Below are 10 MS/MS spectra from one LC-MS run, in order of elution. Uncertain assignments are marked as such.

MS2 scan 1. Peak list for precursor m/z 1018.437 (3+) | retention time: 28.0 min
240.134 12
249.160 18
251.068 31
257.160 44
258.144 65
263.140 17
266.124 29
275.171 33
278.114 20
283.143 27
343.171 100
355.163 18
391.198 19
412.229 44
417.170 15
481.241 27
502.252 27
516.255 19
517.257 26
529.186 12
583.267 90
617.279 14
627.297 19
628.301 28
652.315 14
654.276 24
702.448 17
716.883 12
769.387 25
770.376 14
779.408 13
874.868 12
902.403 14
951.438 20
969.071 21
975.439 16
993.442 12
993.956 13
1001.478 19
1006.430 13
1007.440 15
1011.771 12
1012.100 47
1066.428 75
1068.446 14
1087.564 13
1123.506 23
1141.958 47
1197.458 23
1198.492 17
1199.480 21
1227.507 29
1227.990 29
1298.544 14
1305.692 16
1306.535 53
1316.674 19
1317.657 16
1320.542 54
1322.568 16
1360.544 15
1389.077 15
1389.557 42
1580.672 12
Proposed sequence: RADQGMYEDMYYGNPYRGDNGWHQK with an M+2 precursor
Reliability: 0.90
Other contenders: none in contention
Monoisotopic mass: 3050.2824 Da
Bonds covered: 8 of 24
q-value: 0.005
Ion assignments: 275.171 -> y2+, 412.229 -> y3+, 769.387 -> y6+, 993.442 -> y16++, 343.171 -> b3+, 1066.428 -> b9+, 1197.458 -> b10+, 1360.544 -> b11+, 1141.958 -> b19++, 1227.507 -> b21++, 1320.542 -> b22++, 1389.077 -> b23++, 257.160 -> y2-H2O+, 258.144 -> y2-NH3+, 1011.771 -> p-H2O+++, 1012.100 -> p-NH3+++

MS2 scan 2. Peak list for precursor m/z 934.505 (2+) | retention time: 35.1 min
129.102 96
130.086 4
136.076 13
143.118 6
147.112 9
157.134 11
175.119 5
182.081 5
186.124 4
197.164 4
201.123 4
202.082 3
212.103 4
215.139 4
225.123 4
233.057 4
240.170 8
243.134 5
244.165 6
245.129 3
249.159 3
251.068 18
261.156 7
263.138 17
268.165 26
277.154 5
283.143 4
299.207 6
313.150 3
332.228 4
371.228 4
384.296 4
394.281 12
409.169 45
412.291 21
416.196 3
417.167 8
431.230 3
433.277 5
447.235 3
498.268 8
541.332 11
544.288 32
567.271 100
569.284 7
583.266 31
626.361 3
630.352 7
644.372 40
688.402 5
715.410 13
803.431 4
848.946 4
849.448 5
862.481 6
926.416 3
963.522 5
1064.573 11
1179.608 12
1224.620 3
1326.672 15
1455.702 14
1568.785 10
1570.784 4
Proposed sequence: GLKLEFDTTFAPNTGKK with an M+1 precursor
Reliability: 0.99
Other contenders: none in contention
Monoisotopic mass: 1865.9887 Da
Bonds covered: 13 of 16
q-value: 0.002
Ion assignments: 147.112 -> y1+, 332.228 -> y3+, 433.277 -> y4+, 644.372 -> y6+, 715.410 -> y7+, 862.481 -> y8+, 963.522 -> y9+, 1064.573 -> y10+, 1179.608 -> y11+, 1326.672 -> y12+, 1455.702 -> y13+, 1568.785 -> y14+, 848.946 -> y15++, 299.207 -> b3+, 412.291 -> b4+, 541.332 -> b5+, 688.402 -> b6+, 803.431 -> b7+, 129.102 -> y1-H2O+, 130.086 -> y1-NH3+, 626.361 -> y6-H2O+, 394.281 -> b4-H2O+, 143.118 -> a2+, 384.296 -> a4+, 313.150 -> internal PNT, 371.228 -> internal KLE, 498.268 -> internal PNTGK, 849.448 -> y15++ 13C

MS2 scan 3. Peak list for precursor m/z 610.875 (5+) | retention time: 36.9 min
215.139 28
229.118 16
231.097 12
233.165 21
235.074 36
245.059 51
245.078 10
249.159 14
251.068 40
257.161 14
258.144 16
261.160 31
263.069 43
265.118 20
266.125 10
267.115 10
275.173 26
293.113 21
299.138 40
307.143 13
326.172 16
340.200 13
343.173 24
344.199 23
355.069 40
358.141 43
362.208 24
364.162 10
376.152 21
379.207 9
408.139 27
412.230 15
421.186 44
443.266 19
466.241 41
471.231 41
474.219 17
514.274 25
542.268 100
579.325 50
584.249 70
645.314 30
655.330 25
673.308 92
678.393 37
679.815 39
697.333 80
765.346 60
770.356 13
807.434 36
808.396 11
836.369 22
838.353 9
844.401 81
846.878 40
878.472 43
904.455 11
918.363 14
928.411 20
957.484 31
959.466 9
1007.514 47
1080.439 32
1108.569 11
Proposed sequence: RADQAMYEDLYYGNPYRGDN(+0.98)GWHQK with an M+2 precursor
Reliability: 0.90
Other contenders: none in contention
Monoisotopic mass: 3047.3257 Da
Bonds covered: 14 of 24
Ion assignments: 275.173 -> y2+, 412.230 -> y3+, 655.330 -> y5+, 770.356 -> y6+, 679.815 -> y11++, 765.346 -> y13++, 846.878 -> y14++, 928.411 -> y15++, 343.173 -> b3+, 471.231 -> b4+, 542.268 -> b5+, 673.308 -> b6+, 836.369 -> b7+, 1080.439 -> b9+, 257.161 -> y2-H2O+, 258.144 -> y2-NH3+, 514.274 -> a5+, 645.314 -> a6+, 408.139 -> internal YED

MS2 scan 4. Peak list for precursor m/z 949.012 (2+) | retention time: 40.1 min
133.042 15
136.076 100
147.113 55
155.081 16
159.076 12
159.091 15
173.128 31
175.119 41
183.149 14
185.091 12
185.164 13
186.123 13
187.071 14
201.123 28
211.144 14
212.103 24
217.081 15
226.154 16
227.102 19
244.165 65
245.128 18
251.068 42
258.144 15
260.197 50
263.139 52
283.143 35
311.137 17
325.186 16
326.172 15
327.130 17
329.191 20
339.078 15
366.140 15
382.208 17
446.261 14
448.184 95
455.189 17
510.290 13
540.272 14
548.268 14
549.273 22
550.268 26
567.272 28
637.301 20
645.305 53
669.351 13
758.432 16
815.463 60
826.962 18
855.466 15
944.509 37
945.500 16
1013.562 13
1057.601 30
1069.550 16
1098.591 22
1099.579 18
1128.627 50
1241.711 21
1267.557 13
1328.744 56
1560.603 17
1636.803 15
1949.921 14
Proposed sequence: DAGPGGLSLAIEGPSKADIK with an M+1 precursor
Reliability: 0.99
Other contenders: none in contention
Monoisotopic mass: 1895.0000 Da
Bonds covered: 13 of 19
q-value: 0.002
Ion assignments: 147.113 -> y1+, 260.197 -> y2+, 446.261 -> y4+, 758.432 -> y7+, 815.463 -> y8+, 944.509 -> y9+, 1057.601 -> y10+, 1128.627 -> y11+, 1241.711 -> y12+, 1328.744 -> y13+, 826.962 -> y17++, 855.466 -> y18++, 187.071 -> b2+, 455.189 -> b6+, 1636.803 -> b18+, 550.268 -> b7-H2O+, 637.301 -> b8-H2O+, 159.076 -> a2+, 212.103 -> internal GPG, 258.144 -> internal GLS, 325.186 -> internal PGGL

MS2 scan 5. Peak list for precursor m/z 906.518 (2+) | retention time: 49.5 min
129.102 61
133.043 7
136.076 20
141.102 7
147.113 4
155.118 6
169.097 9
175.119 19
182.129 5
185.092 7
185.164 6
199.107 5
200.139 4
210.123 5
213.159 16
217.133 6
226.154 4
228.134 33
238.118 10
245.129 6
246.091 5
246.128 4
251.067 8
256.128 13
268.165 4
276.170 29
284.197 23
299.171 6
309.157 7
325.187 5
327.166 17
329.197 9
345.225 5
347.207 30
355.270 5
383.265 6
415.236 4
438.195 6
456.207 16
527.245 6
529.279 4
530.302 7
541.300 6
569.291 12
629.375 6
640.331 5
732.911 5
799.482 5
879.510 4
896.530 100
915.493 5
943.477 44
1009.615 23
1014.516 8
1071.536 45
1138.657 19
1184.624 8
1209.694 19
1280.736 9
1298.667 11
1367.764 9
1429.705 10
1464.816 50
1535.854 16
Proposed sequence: FKAPSAAELPGLVQNIR with an M+1 precursor
Reliability: 0.99
Other contenders: none in contention
Monoisotopic mass: 1810.0101 Da
Bonds covered: 12 of 16
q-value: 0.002
Ion assignments: 175.119 -> y1+, 530.302 -> y4+, 629.375 -> y5+, 799.482 -> y7+, 896.530 -> y8+, 1009.615 -> y9+, 1138.657 -> y10+, 1209.694 -> y11+, 1280.736 -> y12+, 1367.764 -> y13+, 1464.816 -> y14+, 732.911 -> y14++, 1535.854 -> y15+, 276.170 -> b2+, 347.207 -> b3+, 915.493 -> b9+, 879.510 -> y8-NH3+, 329.197 -> b3-H2O+, 141.102 -> internal AP-CO, 169.097 -> internal AP, 185.092 -> internal PS, 185.164 -> internal LV-CO, 200.139 -> internal KA, 213.159 -> internal LV, 228.134 -> internal VQ, 238.118 -> internal APS-H2O, 256.128 -> internal APS, 268.165 -> internal LPG, 327.166 -> internal APSA, 456.207 -> internal PSAAE, 569.291 -> internal PSAAEL

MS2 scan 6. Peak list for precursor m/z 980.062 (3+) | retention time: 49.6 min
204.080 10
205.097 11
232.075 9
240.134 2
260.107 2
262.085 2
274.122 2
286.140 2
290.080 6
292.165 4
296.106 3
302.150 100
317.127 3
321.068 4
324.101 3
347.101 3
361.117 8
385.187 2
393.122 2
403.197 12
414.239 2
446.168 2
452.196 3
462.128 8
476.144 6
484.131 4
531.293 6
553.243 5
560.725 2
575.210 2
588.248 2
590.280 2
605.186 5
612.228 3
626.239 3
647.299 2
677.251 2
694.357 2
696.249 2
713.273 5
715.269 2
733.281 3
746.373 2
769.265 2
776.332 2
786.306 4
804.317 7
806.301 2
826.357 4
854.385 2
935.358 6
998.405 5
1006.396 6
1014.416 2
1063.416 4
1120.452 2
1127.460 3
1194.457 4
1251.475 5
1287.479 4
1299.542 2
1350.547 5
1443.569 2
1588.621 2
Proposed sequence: C(+57.02)AED(-18.01)M(+15.99)KAMAGMGVC(+57.02)EGDLC(+57.02)C(+57.02)YKTPW
Reliability: 0.60
Other contenders: C(+57.02)AED(-18.01)MKAM(+15.99)AGMGVC(+57.02)EGDLC(+57.02)C(+57.02)YKTPW (0.05)
Ion assignments for the leading candidate: 205.097 -> y1+, 302.150 -> y2+, 403.197 -> y3+, 531.293 -> y4+, 694.357 -> y5+, 854.385 -> y6+, 1014.416 -> y7+, 1299.542 -> y10+, 1588.621 -> y12+, 232.075 -> b2+, 361.117 -> b3+, 804.317 -> b7+, 935.358 -> b8+, 1006.396 -> b9+, 1063.416 -> b10+, 1194.457 -> b11+, 1251.475 -> b12+, 626.239 -> b12++, 1350.547 -> b13+, 385.187 -> y3-H2O+, 786.306 -> b7-H2O+, 204.080 -> a2+, 260.107 -> internal VC(+57.02), 262.085 -> internal C(+57.02)E-CO, 274.122 -> internal LC(+57.02), 286.140 -> internal GDL, 290.080 -> internal C(+57.02)E, 292.165 -> internal YK, 296.106 -> internal C(+57.02)Y-CO, 317.127 -> internal GVC(+57.02), 321.068 -> internal C(+57.02)C(+57.02), 324.101 -> internal C(+57.02)Y, 347.101 -> internal C(+57.02)EG, 446.168 -> internal GVC(+57.02)E, 452.196 -> internal C(+57.02)YK, 462.128 -> internal C(+57.02)EGD, 484.131 -> internal C(+57.02)C(+57.02)Y, 553.243 -> internal C(+57.02)YKT, 612.228 -> internal C(+57.02)C(+57.02)YK

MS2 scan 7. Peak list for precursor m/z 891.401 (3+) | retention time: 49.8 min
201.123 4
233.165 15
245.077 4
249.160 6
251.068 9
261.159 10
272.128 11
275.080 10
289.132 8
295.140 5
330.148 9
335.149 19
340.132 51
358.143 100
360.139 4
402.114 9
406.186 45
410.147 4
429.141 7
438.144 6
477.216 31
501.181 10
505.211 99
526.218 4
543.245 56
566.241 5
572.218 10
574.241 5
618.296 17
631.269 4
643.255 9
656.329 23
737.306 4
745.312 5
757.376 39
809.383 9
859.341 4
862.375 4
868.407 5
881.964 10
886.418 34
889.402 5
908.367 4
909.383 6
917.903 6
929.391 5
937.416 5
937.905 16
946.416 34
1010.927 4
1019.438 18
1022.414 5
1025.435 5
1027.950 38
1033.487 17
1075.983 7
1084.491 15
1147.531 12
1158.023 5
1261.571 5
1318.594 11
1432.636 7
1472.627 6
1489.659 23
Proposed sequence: C(+39.99)TLFLYGGC(+57.02)KGNGNNFETLHAC(+57.02)R
Reliability: 0.70
Other contenders: none in contention
Ion assignments: 335.149 -> y2+, 406.186 -> y3+, 543.245 -> y4+, 272.128 -> y4++, 656.329 -> y5+, 757.376 -> y6+, 886.418 -> y7+, 1033.487 -> y8+, 1147.531 -> y9+, 1261.571 -> y10+, 1318.594 -> y11+, 1432.636 -> y12+, 1489.659 -> y13+, 809.383 -> y14++, 889.402 -> y15++, 917.903 -> y16++, 946.416 -> y17++, 1027.950 -> y18++, 1084.491 -> y19++, 1158.023 -> y20++, 358.143 -> b3+, 505.211 -> b4+, 618.296 -> b5+, 526.218 -> y4-NH3+, 868.407 -> y7-H2O+, 1472.627 -> y13-NH3+, 937.416 -> y17-H2O++, 937.905 -> y17-NH3++, 1019.438 -> y18-NH3++, 1075.983 -> y19-NH3++, 340.132 -> b3-H2O+, 330.148 -> a3+, 477.216 -> a4+, 233.165 -> internal LF-CO, 261.159 -> internal LF, 275.080 -> internal GGC(+57.02), 289.132 -> internal C(+57.02)K, 438.144 -> internal YGGC(+57.02)

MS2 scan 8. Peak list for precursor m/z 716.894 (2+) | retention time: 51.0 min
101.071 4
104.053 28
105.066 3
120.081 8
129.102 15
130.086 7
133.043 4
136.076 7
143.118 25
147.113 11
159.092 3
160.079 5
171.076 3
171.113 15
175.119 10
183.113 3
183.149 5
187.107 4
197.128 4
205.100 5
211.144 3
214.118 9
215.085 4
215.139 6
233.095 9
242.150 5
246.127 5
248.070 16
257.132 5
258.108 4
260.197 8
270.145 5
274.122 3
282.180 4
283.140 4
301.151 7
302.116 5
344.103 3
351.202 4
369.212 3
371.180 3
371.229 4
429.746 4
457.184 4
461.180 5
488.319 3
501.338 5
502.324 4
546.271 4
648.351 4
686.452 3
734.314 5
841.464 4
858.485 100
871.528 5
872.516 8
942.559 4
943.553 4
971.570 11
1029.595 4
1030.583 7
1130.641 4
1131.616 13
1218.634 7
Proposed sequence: GIMTSAGEAILQ(+0.98)IK
Reliability: 0.85
Other contenders: GIMTSAGEAILQIK with an M+1 precursor (0.05)
Monoisotopic mass: 1431.7643 Da
Bonds covered: 9 of 13
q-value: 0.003
Ion assignments for the leading candidate: 147.113 -> y1+, 260.197 -> y2+, 502.324 -> y4+, 686.452 -> y6+, 872.516 -> y8+, 943.553 -> y9+, 1030.583 -> y10+, 1131.616 -> y11+, 171.113 -> b2+, 129.102 -> y1-H2O+, 130.086 -> y1-NH3+, 371.229 -> y3-H2O+, 143.118 -> a2+, 258.108 -> internal AGE, 104.053 -> imm M

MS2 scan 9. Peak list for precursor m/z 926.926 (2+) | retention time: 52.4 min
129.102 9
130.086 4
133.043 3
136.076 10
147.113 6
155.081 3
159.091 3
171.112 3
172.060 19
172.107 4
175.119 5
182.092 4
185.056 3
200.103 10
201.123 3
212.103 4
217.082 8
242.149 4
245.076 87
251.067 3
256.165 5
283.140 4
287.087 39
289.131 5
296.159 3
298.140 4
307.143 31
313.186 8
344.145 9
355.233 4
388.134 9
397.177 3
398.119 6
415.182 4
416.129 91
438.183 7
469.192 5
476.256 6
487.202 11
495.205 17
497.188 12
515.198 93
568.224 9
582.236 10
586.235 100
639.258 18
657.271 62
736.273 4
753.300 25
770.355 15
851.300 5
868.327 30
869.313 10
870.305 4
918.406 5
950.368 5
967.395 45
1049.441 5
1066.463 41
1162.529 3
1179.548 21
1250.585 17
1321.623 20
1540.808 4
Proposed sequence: ADEDVAALVVDNGSGMC(+57.02)K with an M+2 precursor
Reliability: 0.75
Other contenders: GDEEVAALVVDNGSGMC(+57.02)K with an M+2 precursor (0.15)
Ion assignments for the leading candidate: 147.113 -> y1+, 307.143 -> y2+, 438.183 -> y3+, 495.205 -> y4+, 582.236 -> y5+, 639.258 -> y6+, 753.300 -> y7+, 868.327 -> y8+, 967.395 -> y9+, 1066.463 -> y10+, 1179.548 -> y11+, 1250.585 -> y12+, 1321.623 -> y13+, 129.102 -> y1-H2O+, 130.086 -> y1-NH3+, 289.131 -> y2-H2O+, 736.273 -> y7-NH3+, 851.300 -> y8-NH3+, 950.368 -> y9-NH3+, 1049.441 -> y10-NH3+, 1162.529 -> y11-NH3+, 242.149 -> internal VAA, 256.165 -> internal AAL, 344.145 -> internal EDV, 355.233 -> internal VAAL, 415.182 -> internal EDVA, 133.043 -> imm C(cam)

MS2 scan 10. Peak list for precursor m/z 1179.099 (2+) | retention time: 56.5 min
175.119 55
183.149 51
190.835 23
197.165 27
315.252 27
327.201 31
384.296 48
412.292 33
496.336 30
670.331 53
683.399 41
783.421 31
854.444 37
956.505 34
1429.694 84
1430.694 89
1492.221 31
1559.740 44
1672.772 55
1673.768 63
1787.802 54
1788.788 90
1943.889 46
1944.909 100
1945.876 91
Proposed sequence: KIAVGVDNESGGSWTALNAYFR with an M+2 precursor
Reliability: 0.90
Other contenders: none in contention
Monoisotopic mass: 2354.1655 Da
Bonds covered: 8 of 21
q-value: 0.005
Ion assignments: 175.119 -> y1+, 670.331 -> y5+, 783.421 -> y6+, 854.444 -> y7+, 1429.694 -> y13+, 1672.772 -> y15+, 1787.802 -> y16+, 1943.889 -> y18+, 412.292 -> b4+, 384.296 -> a4+, 327.201 -> internal AVGV, 1430.694 -> y13+ 13C, 1673.768 -> y15+ 13C

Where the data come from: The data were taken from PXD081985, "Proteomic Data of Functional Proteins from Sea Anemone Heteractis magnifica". Recorded for this sample: organism: Heteractis magnifica; material: tentacle tissue. Peptides were generated by digestion with trypsin. Spectra were acquired by HCD fragmentation; the instrument was Q Exactive.